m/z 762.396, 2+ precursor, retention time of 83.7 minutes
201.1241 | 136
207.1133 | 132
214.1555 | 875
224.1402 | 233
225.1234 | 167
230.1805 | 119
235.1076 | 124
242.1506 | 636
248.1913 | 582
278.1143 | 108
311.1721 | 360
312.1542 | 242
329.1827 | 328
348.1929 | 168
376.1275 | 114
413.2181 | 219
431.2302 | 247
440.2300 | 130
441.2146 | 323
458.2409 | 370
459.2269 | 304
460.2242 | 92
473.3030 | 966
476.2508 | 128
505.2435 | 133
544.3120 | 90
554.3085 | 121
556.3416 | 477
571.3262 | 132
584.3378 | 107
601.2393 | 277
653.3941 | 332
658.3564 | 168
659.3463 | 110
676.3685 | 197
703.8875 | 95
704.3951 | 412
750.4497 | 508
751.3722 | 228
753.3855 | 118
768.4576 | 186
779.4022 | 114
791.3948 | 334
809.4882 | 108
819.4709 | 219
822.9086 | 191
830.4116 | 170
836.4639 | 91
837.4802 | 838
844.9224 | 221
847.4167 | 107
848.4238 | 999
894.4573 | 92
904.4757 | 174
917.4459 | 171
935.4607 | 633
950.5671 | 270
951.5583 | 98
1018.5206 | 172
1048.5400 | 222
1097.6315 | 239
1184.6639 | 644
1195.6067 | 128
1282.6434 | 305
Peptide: QLSFISPPT(ph)PQPK(+4) (confidence 99%)
PTMs: phosphorylation on T9 and a SILAC label on K13; Calculated mass: 1522.7735 Da; Explained intensity: 76%; Bonds covered: 8 of 12; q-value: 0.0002; Source protein: U4/U6 small nuclear ribonucleoprotein Prp3 (PRPF3, O43395); Location: 159-171; Organism: Homo sapiens; Residues the ladder does not order: Q1-L2, P8-T9, P10-Q11, P12-K13
Peaks accounted for:
- 248.1913: y2+
- 473.3030: y4+
- 751.3722: y6+
- 848.4238: y7+
- 935.4607: y8+
- 1048.5400: y9+
- 1195.6067: y10+
- 1282.6434: y11+
- 242.1506: b2+
- 329.1827: b3+
- 476.2508: b4+
- 676.3685: b6+
- 230.1805: y2-H2O+
- 556.3416: y5-H3PO4+
- 653.3941: y6-H3PO4+
- 750.4497: y7-H3PO4+
- 830.4116: y7-H2O+
- 837.4802: y8-H3PO4+
- 917.4459: y8-H2O+
- 950.5671: y9-H3PO4+
- 1097.6315: y10-H3PO4+
- 1184.6639: y11-H3PO4+
- 224.1402: b2-H2O+
- 225.1234: b2-NH3+
- 311.1721: b3-H2O+
- 312.1542: b3-NH3+
- 458.2409: b4-H2O+
- 459.2269: b4-NH3+
- 571.3262: b5-H2O+
- 658.3564: b6-H2O+
- 659.3463: b6-NH3+
- 214.1555: a2+
- 753.3855: parent-H2O++
- 201.1241: internal-LS
- 207.1133: internal-SF-CO
- 235.1076: internal-SF
- 348.1929: internal-LSF
- 376.1275: internal-PPT(ph)
- 601.2393: internal-PPT(ph)PQ

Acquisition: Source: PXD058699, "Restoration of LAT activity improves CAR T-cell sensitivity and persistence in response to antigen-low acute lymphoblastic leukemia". The biological material was derived from Homo sapiens. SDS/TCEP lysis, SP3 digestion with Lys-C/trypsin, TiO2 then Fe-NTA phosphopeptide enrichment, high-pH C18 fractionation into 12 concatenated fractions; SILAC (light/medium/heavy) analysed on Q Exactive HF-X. The sample: strain: Jurkat (CD22BBz CAR clone) co-incubated with NALM6; material: cells; time: 15 min co-incubation; extract: phosphopeptides (TiO2 and Fe-NTA enrichment); fraction: high pH fraction 11. Protease used: trypsin. The measurements used Q Exactive HF-X as the mass spectrometer and HCD for fragmentation.